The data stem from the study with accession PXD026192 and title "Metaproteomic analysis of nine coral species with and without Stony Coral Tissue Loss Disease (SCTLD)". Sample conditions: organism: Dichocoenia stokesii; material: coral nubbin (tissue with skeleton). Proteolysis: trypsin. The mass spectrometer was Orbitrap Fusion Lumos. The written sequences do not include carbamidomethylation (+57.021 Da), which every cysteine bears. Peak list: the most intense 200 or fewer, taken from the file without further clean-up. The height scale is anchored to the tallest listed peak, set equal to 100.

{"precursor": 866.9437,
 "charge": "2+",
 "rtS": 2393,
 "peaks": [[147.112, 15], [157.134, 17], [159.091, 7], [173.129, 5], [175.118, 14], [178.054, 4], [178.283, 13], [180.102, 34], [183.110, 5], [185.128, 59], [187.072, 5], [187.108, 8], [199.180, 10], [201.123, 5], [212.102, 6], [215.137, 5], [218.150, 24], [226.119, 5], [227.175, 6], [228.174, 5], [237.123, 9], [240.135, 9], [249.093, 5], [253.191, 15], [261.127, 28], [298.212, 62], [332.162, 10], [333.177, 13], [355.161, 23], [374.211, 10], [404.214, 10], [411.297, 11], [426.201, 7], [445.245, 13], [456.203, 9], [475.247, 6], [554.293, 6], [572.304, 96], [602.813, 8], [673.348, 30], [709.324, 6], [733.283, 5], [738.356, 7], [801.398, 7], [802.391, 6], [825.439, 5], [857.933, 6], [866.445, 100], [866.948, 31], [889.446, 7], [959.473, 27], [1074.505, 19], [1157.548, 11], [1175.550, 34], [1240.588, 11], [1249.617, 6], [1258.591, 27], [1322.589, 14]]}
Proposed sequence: IAM(ox)LITDGTQTPAADAK
Certainty: near certain
PTMs: oxidation on M3 | Molecular formula: C73H125N19O27S | Monoisotopic mass: 1731.8713 Da | Precursor error: +0.9 ppm | Explained intensity: 53%
Assigned peaks:
  572.30 y6
  185.13 b2
  1175.55 y12
  673.35 y7
  261.13 internal-M(ox)L
  959.47 y10
  218.15 y2
  355.16 internal-PAAD
  1074.51 y11
  157.13 a2
  147.11 y1
  445.25 b4
  333.18 y3
  1157.55 y12-H2O
  332.16 b3
  374.21 internal-M(ox)LI
  199.18 internal-LI-CO
  404.21 y4
  240.14 internal-PAA
  801.40 y8
  426.20 internal-PAADA
  554.29 y6-H2O
  227.18 internal-LI
  475.25 y5
  857.93 parent-H2O^2+
  215.14 internal-IT
  201.12 y2-NH3
  187.07 internal-AD